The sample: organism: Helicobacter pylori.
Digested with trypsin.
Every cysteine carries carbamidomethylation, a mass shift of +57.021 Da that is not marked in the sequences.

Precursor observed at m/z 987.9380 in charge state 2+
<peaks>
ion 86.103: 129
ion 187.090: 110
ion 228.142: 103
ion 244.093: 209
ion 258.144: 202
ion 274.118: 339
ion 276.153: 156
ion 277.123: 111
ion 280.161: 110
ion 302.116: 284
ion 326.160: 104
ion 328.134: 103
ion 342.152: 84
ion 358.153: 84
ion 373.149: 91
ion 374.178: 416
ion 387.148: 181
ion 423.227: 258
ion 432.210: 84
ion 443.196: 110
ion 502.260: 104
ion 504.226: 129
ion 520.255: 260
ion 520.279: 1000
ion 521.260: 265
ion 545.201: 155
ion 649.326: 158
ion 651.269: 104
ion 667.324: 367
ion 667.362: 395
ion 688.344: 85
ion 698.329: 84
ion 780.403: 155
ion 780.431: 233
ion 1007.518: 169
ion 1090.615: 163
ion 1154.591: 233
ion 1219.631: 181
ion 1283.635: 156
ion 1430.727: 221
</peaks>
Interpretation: DWNEFEM[Oxidation]GAVLFPFEK - near certain, 99%
Modifications: oxidation on M7 | Molecular formula: C93H127N19O27S | Calculated mass: 1973.8870 Da | Share of listed intensity explained: 49% | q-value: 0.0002
Identified fragments: 244.093 (int. NE) | 258.144 (y2-18) | 274.118 (a2) | 276.153 (y2) | 302.116 (b2) | 423.227 (y3) | 502.260 (y4-18) | 520.279 (y4) | 545.201 (b4) | 649.326 (y5-18) | 780.431 (y6) | 1154.591 (y10) | 1219.631 (y11-64) | 1283.635 (y11) | 1430.727 (y12)